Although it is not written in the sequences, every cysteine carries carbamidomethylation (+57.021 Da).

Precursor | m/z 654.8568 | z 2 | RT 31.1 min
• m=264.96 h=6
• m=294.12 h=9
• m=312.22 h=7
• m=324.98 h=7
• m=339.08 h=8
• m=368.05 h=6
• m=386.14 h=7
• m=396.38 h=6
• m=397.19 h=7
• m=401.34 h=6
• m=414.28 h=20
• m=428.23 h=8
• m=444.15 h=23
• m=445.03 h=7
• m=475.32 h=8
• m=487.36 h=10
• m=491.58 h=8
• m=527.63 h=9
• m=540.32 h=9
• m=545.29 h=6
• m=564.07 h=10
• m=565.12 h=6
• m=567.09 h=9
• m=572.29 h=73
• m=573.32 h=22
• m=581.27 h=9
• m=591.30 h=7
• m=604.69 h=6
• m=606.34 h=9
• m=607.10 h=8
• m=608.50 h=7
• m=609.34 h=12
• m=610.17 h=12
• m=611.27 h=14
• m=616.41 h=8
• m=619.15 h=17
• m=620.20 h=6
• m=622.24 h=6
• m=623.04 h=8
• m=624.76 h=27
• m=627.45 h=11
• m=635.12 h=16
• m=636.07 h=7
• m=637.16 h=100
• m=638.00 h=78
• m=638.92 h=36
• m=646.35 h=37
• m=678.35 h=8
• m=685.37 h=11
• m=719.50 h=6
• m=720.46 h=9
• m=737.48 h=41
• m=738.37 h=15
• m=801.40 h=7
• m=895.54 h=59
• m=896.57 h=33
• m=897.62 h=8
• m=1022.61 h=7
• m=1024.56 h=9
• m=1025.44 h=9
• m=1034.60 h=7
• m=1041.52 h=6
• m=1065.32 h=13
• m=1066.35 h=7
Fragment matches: 386.14 [a5+]; 397.19 [b5-NH3+]; 414.28 [b5+]; 475.32 [y3+]; 572.29 [y4+]; 573.32 [y4+ isotope]; 606.34 [b7-H2O+]; 646.35 [precursor-H2O++]; 685.37 [y5+]; 719.50 [b8-H2O+]; 737.48 [b8+]; 738.37 [b8+ isotope]; 895.54 [y7+]; 896.57 [y7+ isotope]; 1024.56 [y8+]
Candidate peptides:
  GVGAEPLLPWNR [90%]
Mods: none | Chemical formula: C60H93N17O16 | Calculated monoisotopic mass: 1307.6986 Da | Mass error: +0.3 ppm | Share of listed intensity explained: 36% | Cleavages seen: 5 of 11 | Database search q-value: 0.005 | From protein: 5'-3' exoribonuclease 2 (XRN2, Q9H0D6) | Protein's organism: Homo sapiens | Measured neutral mass: 1307.699 Da | Order taken from the database: G1-A4, P6-L7, W10-R12

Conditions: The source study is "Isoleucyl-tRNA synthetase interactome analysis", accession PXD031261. This sample is of Homo sapiens origin. The sample: strain: HEK293T; material: cells (anti-Flag affinity purification eluate); treatment: bait: Flag-tagged IARS1 construct; extract: anti-Flag immunoprecipitation, in-gel trypsin digest. Enzyme used for proteolysis: trypsin. Spectra were acquired on Orbitrap Fusion Lumos. MS2 resolution: low (0.5 m/z tolerance).